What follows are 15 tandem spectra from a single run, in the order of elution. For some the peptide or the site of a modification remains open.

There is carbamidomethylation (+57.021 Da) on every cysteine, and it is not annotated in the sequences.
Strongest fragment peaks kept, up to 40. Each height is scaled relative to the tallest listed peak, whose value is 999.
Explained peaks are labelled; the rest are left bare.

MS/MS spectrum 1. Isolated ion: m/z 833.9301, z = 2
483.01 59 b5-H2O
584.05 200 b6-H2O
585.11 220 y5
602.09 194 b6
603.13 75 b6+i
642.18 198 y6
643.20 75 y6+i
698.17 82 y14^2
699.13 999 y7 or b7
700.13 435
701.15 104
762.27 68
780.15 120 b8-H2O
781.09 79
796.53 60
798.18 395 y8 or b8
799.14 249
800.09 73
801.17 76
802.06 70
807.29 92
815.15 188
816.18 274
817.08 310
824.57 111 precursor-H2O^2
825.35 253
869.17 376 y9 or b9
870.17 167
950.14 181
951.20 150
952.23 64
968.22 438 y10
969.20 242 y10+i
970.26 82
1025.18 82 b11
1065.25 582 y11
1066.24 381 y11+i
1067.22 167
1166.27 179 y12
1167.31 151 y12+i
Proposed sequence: AAETQTPVAVGGPANQR
Confidence: 99%
Calculated monoisotopic mass: 1665.8434 Da | Precursor mass error: +1.3 ppm | Explained intensity: 62%

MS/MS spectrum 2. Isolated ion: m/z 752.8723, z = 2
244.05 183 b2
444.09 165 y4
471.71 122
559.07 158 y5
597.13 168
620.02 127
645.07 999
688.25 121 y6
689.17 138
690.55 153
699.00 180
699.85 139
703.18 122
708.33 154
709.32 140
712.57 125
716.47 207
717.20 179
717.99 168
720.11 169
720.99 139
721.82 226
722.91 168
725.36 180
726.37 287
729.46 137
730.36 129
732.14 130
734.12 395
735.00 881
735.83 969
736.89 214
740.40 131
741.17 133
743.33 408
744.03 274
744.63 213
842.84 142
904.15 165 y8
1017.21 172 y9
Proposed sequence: KDEDLSEEDLALK
Confidence: 90%
Calculated monoisotopic mass: 1503.7304 Da | Precursor mass error: -0.3 ppm | Explained intensity: 10%

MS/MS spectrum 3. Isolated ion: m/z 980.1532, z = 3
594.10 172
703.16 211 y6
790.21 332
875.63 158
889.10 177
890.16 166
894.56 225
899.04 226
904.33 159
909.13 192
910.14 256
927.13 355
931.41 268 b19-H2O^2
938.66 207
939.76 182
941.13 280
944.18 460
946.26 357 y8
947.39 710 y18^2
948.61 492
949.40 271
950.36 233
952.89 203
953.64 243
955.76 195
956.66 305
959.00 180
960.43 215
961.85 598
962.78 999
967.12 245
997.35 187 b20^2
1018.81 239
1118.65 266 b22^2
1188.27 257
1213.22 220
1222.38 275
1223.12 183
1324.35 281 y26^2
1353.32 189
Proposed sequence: YQGSNRPVSGPPPGGPTTEIGWSLEQAR
Confidence: 90%
Calculated monoisotopic mass: 2937.4369 Da | Precursor mass error: +0.3 ppm | Explained intensity: 20%

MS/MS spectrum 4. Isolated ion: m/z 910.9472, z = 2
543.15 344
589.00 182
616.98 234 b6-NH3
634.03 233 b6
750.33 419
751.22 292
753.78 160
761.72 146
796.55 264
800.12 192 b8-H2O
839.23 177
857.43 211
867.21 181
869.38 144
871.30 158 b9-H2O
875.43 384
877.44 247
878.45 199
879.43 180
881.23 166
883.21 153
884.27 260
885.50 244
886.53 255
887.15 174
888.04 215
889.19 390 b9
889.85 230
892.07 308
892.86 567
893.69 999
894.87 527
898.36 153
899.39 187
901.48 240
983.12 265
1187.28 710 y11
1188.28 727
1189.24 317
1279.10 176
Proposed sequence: YAGDNLPSAQDVVALCK
Confidence: 60%

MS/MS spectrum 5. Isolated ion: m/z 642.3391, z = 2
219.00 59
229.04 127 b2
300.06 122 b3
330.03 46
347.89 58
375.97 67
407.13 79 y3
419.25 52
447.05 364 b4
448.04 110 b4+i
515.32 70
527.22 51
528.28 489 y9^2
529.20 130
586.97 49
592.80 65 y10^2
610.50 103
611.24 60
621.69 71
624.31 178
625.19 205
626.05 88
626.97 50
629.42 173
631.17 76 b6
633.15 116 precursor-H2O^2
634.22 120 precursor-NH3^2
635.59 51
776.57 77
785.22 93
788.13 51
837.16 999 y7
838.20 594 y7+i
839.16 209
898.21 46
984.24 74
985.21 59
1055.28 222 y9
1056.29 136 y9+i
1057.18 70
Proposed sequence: VEAM(+15.99)PSFVFLK
Confidence: 99%
Calculated monoisotopic mass: 1282.6631 Da | Precursor mass error: +0.4 ppm | Explained intensity: 62%

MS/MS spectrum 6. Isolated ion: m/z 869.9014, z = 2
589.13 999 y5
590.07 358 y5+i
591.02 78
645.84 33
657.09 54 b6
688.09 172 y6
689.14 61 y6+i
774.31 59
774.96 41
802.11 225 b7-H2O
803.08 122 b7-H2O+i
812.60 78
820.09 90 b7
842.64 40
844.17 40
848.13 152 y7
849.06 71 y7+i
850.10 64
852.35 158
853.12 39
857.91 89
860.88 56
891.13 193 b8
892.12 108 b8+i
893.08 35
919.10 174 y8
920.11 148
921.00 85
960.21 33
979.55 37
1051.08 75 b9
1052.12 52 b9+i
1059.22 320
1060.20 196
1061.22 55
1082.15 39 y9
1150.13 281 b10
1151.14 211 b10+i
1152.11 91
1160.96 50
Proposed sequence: (+42.01)-AELAETYACVPSTER
Confidence: 90%
Calculated monoisotopic mass: 1737.7880 Da | Precursor mass error: +0.2 ppm | Explained intensity: 65%

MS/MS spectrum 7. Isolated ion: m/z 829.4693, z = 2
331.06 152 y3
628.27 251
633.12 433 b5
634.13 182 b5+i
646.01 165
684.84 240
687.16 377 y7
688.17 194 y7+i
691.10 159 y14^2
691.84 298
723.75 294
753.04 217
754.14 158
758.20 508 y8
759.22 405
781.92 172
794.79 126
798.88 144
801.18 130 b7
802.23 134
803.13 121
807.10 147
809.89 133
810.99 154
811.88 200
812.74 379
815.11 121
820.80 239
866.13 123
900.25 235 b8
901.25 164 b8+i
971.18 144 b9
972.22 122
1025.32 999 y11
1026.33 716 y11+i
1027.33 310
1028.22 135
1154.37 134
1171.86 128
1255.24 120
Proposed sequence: YILDQPAVAGSLVGVR
Confidence: 90%
Calculated monoisotopic mass: 1656.9199 Da | Precursor mass error: +2.5 ppm | Explained intensity: 46%

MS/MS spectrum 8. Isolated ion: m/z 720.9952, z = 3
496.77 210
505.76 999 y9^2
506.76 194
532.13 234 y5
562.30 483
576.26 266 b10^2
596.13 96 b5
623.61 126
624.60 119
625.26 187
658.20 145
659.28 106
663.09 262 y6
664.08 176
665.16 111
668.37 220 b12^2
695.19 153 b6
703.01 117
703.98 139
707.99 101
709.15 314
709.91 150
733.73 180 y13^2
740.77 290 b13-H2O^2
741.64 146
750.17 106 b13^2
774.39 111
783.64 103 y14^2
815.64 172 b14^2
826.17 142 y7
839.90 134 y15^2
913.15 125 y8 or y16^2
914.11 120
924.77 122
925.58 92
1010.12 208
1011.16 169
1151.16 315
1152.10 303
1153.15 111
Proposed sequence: GDYFLVGHDFPSYMDAQAK
Confidence: 90%
Calculated monoisotopic mass: 2159.9622 Da | Precursor mass error: +0.7 ppm | Explained intensity: 44%

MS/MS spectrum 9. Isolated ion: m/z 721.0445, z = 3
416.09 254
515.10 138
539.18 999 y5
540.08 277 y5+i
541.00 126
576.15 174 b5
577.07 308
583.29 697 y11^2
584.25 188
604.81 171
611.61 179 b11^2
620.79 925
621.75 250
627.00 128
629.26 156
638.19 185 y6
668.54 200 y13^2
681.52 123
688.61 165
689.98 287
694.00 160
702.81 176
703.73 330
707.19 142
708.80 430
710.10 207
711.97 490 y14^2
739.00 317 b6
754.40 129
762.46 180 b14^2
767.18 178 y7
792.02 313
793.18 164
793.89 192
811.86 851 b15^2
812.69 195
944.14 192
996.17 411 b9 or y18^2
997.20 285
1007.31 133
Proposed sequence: AVEYLYSGIPETAEVPPVAR
Confidence: 90%
Calculated monoisotopic mass: 2160.1103 Da | Precursor mass error: +0.6 ppm | Explained intensity: 45%

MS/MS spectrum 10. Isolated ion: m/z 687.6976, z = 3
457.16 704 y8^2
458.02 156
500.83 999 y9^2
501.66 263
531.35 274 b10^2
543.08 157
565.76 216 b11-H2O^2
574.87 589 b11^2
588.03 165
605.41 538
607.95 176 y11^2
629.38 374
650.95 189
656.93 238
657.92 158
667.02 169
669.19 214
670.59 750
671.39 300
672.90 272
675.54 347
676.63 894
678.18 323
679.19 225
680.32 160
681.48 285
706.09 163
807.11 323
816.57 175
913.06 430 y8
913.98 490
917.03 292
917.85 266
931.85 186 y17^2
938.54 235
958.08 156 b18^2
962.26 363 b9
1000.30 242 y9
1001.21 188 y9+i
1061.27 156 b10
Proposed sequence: VVTIDGYVDVSPNEEALLK
Confidence: 90%
Calculated monoisotopic mass: 2060.0678 Da | Precursor mass error: +1.6 ppm | Explained intensity: 37%

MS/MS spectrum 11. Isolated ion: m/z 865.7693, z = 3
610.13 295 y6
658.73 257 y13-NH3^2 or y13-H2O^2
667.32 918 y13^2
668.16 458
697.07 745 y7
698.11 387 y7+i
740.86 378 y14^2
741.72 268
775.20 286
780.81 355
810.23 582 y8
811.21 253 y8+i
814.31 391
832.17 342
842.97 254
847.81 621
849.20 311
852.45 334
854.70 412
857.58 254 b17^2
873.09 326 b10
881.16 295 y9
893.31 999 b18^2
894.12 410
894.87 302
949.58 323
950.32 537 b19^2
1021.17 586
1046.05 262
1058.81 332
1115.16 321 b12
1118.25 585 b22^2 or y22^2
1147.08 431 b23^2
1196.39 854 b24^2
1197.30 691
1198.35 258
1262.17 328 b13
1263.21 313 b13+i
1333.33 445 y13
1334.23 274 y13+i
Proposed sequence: MTGADGGLAVNQFPLNQAISSYGVGK
Confidence: 90%
Calculated monoisotopic mass: 2594.2799 Da | Precursor mass error: +2.4 ppm | Explained intensity: 58%

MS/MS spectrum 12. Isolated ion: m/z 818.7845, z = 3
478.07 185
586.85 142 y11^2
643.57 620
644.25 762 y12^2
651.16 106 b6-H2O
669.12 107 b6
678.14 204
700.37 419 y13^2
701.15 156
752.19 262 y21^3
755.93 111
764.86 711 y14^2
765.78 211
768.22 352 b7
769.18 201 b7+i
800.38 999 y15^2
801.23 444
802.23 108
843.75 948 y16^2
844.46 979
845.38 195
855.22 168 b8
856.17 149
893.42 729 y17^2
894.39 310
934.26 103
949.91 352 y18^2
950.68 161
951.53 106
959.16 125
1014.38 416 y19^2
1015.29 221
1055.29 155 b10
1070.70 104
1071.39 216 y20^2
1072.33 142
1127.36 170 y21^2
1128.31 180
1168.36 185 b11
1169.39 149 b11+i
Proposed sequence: SLLLELVSAELNPETGSEKPTVK
Confidence: 99%
Calculated monoisotopic mass: 2453.3265 Da | Precursor mass error: +2.1 ppm | Explained intensity: 61%

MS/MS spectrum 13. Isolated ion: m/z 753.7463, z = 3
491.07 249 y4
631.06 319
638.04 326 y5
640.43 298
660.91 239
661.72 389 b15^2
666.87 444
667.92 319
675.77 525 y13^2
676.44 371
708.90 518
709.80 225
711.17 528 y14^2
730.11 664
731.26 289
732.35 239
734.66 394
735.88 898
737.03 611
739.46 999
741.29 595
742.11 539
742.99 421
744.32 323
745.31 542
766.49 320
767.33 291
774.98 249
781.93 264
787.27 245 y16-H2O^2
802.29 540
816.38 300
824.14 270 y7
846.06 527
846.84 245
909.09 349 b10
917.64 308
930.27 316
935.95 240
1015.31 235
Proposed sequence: LVVGDIAGLAPGTGTLSVFTNEK
Confidence: 90%
Calculated monoisotopic mass: 2258.2158 Da | Precursor mass error: +0.6 ppm | Explained intensity: 18%

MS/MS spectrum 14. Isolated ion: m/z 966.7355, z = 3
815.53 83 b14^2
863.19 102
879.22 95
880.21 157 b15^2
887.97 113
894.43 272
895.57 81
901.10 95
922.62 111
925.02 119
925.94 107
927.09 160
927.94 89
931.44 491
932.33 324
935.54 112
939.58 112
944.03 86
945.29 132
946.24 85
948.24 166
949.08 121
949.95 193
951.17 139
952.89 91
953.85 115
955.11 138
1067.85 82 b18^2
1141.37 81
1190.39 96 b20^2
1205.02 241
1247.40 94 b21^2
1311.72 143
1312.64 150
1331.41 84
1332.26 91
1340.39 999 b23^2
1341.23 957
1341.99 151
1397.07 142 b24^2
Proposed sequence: NEELAANYLLDHMDEFDNEDDEGLS
Confidence: 90%
Calculated monoisotopic mass: 2897.1821 Da | Precursor mass error: +0.9 ppm | Explained intensity: 23%

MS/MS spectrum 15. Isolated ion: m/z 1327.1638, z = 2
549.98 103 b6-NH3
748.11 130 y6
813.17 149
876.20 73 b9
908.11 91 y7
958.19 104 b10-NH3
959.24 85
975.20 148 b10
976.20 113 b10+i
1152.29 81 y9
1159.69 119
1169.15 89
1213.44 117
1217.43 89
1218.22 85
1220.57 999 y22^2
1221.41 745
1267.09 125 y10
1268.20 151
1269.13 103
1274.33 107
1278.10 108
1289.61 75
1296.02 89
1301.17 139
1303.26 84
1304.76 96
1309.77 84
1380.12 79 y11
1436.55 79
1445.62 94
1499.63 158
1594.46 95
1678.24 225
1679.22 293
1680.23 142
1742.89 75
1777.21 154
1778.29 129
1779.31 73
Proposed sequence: VNPANAPLVVGQLLDDECPEDFIK
Confidence: 90%
Calculated monoisotopic mass: 2652.3105 Da | Precursor mass error: +1.0 ppm | Explained intensity: 34%

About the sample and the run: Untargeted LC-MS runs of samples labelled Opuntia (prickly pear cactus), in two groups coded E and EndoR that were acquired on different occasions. Proteins were digested with trypsin. The peptide ions were fragmented by CID. Expect fragment mass errors of up to 0.5 m/z.